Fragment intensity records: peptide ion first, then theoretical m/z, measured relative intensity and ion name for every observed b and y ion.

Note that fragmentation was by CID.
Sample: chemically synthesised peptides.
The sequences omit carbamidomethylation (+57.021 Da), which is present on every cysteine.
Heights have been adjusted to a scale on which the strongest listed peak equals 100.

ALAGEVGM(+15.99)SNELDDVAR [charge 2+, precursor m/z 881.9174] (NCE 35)
1222.537 (int. 100) [y11]
789.857 (int. 34) [y15++]
1321.605 (int. 33) [y12]
1018.480 (int. 32) [y9]
754.338 (int. 27) [y14++]
575.278 (int. 18) [y5]
931.448 (int. 18) [y8]
1165.515 (int. 17) [y10]
688.362 (int. 16) [y6]
817.405 (int. 16) [y7]
541.298 (int. 15) [b6]
745.355 (int. 15) [b8]
1075.472 (int. 15) [b11]
460.251 (int. 13) [y4]
1188.557 (int. 13) [b12]
1303.583 (int. 13) [b13]
1517.679 (int. 12) [b15]
832.387 (int. 9) [b9]
661.306 (int. 8) [y12++]
1588.716 (int. 8) [b16]
1507.669 (int. 7) [y14]
345.224 (int. 6) [y3]
442.230 (int. 6) [b5]
1418.610 (int. 6) [b14]
946.430 (int. 5) [b10]
846.399 (int. 4) [y16++]
1450.648 (int. 4) [y13]
598.320 (int. 3) [b7]
611.772 (int. 3) [y11++]
1578.706 (int. 2) [y15]
509.744 (int. 1) [y9++]

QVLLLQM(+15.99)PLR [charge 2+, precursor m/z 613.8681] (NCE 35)
660.350 (int. 100) [y5]
773.434 (int. 88) [y6]
385.256 (int. 50) [y3]
532.291 (int. 50) [y4]
999.602 (int. 50) [y8]
549.839 (int. 46) [y9++]
886.518 (int. 33) [y7]
454.302 (int. 21) [b4]
500.305 (int. 21) [y8++]
567.386 (int. 21) [b5]
341.218 (int. 17) [b3]
443.763 (int. 17) [y7++]
842.480 (int. 17) [b7]
695.445 (int. 12) [b6]
228.134 (int. 8) [b2]
1052.617 (int. 8) [b9]

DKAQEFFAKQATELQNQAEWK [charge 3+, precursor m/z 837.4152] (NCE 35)
804.407 (int. 100) [b14++]
1089.527 (int. 93) [b19++]
822.921 (int. 48) [y14++]
903.432 (int. 45) [y7]
1016.516 (int. 45) [y8]
775.373 (int. 43) [y6]
989.487 (int. 35) [b17++]
1134.058 (int. 33) [y19++]
969.989 (int. 32) [y16++]
1034.510 (int. 30) [y17++]
1182.566 (int. 30) [b20++]
747.865 (int. 29) [b13++]
1025.005 (int. 29) [b18++]
1246.606 (int. 28) [y10]
723.355 (int. 26) [y12++]
787.402 (int. 25) [y13++]
937.441 (int. 25) [b8]
1145.559 (int. 25) [y9]
333.192 (int. 23) [y2]
868.436 (int. 22) [b15++]
1098.540 (int. 22) [y18++]
1065.536 (int. 19) [b9]
896.455 (int. 17) [y15++]
683.344 (int. 16) [b12++]
719.336 (int. 16) [b6]
572.267 (int. 14) [b5]
866.404 (int. 14) [b7]
1317.643 (int. 14) [y11]
925.458 (int. 13) [b16++]
533.272 (int. 12) [y4]
597.301 (int. 10) [b10++]
443.225 (int. 9) [b4]
623.807 (int. 9) [y10++]
661.330 (int. 9) [y5]
315.166 (int. 7) [b3]
462.235 (int. 7) [y3]
1193.595 (int. 7) [b10]
1264.632 (int. 7) [b11]
244.129 (int. 6) [b2]
573.283 (int. 6) [y9++]
632.820 (int. 6) [b11++]
659.325 (int. 6) [y11++]
1365.680 (int. 6) [b12]
1445.702 (int. 6) [y12]
452.220 (int. 4) [y7++]
469.224 (int. 4) [b8++]
508.762 (int. 4) [y8++]
360.172 (int. 3) [b6++]
388.190 (int. 3) [y6++]
1573.797 (int. 3) [y13]
1198.106 (int. 1) [y20++]
1494.722 (int. 1) [b13]

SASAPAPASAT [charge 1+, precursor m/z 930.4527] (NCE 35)
614.314 (int. 100) [y7]
446.225 (int. 76) [y5]
811.394 (int. 67) [b10]
685.352 (int. 29) [y8]
653.325 (int. 21) [b8]
772.384 (int. 21) [y9]
740.357 (int. 20) [b9]
517.262 (int. 3) [y6]
485.235 (int. 2) [b6]
582.288 (int. 2) [b7]

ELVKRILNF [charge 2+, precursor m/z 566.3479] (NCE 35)
483.808 (int. 100) [b8++]
445.285 (int. 96) [y7++]
790.493 (int. 81) [y6]
501.827 (int. 76) [y8++]
662.398 (int. 58) [y5]
852.567 (int. 54) [b7]
889.562 (int. 53) [y7]
280.129 (int. 35) [y2]
243.134 (int. 31) [b2]
395.750 (int. 23) [y6++]
739.482 (int. 21) [b6]
626.398 (int. 15) [b5]
426.787 (int. 12) [b7++]
342.202 (int. 7) [b3]
393.213 (int. 7) [y3]
506.297 (int. 6) [y4]
966.609 (int. 5) [b8]
166.086 (int. 3) [y1]
470.297 (int. 3) [b4]
331.703 (int. 2) [y5++]
370.245 (int. 1) [b6++]

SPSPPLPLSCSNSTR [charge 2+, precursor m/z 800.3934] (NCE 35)
664.835 (int. 100) [y12++]
1021.473 (int. 33) [y9]
708.351 (int. 19) [y13++]
1231.610 (int. 9) [y11]
579.314 (int. 6) [b6]
1328.663 (int. 4) [y12]
811.336 (int. 3) [y7]
511.240 (int. 2) [y9++]
616.309 (int. 2) [y11++]
756.877 (int. 2) [y14++]
1134.557 (int. 2) [y10]
1415.695 (int. 2) [y13]
564.274 (int. 1) [y5]
724.304 (int. 1) [y6]
789.451 (int. 1) [b8]

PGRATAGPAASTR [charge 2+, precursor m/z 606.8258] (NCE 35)
902.469 (int. 100) [y10]
831.432 (int. 52) [y9]
659.347 (int. 50) [y7]
730.384 (int. 39) [y8]
850.453 (int. 39) [b10]
311.183 (int. 30) [b3]
529.789 (int. 25) [y11++]
779.416 (int. 23) [b9]
1038.533 (int. 20) [b12]
390.212 (int. 18) [b9++]
554.305 (int. 16) [b6]
602.326 (int. 16) [y6]
519.770 (int. 14) [b12++]
558.299 (int. 14) [y12++]
434.236 (int. 11) [y4]
937.485 (int. 11) [b11]
382.220 (int. 9) [b4]
425.730 (int. 9) [b10++]
175.119 (int. 7) [y1]
276.167 (int. 7) [y2]
363.199 (int. 7) [y3]
483.267 (int. 7) [b5]
611.326 (int. 7) [b7]
354.693 (int. 5) [b8++]
469.246 (int. 5) [b11++]
505.273 (int. 5) [y5]
416.220 (int. 2) [y9++]
451.738 (int. 2) [y10++]
708.379 (int. 2) [b8]

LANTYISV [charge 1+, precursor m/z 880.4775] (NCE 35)
676.366 (int. 100) [b6]
763.398 (int. 93) [b7]
563.282 (int. 66) [b5]
400.219 (int. 6) [b4]
582.313 (int. 4) [y5]
696.356 (int. 4) [y6]
299.171 (int. 3) [b3]
481.266 (int. 3) [y4]

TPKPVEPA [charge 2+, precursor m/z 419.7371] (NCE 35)
652.366 (int. 100) [b6]
187.108 (int. 73) [y2]
375.213 (int. 18) [b7++]
523.324 (int. 5) [b5]
640.366 (int. 3) [y6]
316.150 (int. 2) [y3]
327.203 (int. 2) [b3]
369.213 (int. 2) [y7++]
199.108 (int. 1) [b2]
326.687 (int. 1) [b6++]
512.271 (int. 1) [y5]

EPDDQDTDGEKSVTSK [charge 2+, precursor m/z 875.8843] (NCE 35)
811.363 (int. 100) [y15++]
835.452 (int. 41) [y8]
647.810 (int. 24) [y12++]
1051.527 (int. 23) [y10]
705.323 (int. 22) [y13++]
762.837 (int. 19) [y14++]
649.388 (int. 12) [y6]
916.317 (int. 9) [b8]
1294.612 (int. 9) [y12]
1166.554 (int. 7) [y11]
335.193 (int. 6) [y3]
521.293 (int. 5) [y5]
950.479 (int. 5) [y9]
778.430 (int. 3) [y7]
801.290 (int. 3) [b7]
1604.656 (int. 3) [b15]
457.157 (int. 2) [b4]
615.741 (int. 2) [b11++]
700.242 (int. 2) [b6]
802.832 (int. 2) [b15++]
1102.381 (int. 2) [b10]
1230.476 (int. 2) [b11]
1317.508 (int. 2) [b12]
1416.576 (int. 2) [b13]
526.267 (int. 1) [y10++]
1409.639 (int. 1) [y13]

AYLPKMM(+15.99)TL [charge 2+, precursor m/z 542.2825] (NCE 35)
736.373 (int. 100) [y6]
425.232 (int. 48) [y7++]
476.735 (int. 36) [b8++]
235.108 (int. 35) [b2]
348.192 (int. 33) [b3]
849.457 (int. 16) [y7]
368.690 (int. 6) [y6++]
952.463 (int. 6) [b8]
851.415 (int. 5) [b7]
233.150 (int. 4) [y2]
506.764 (int. 2) [y8++]
511.225 (int. 2) [y4]
639.320 (int. 2) [y5]
445.245 (int. 1) [b4]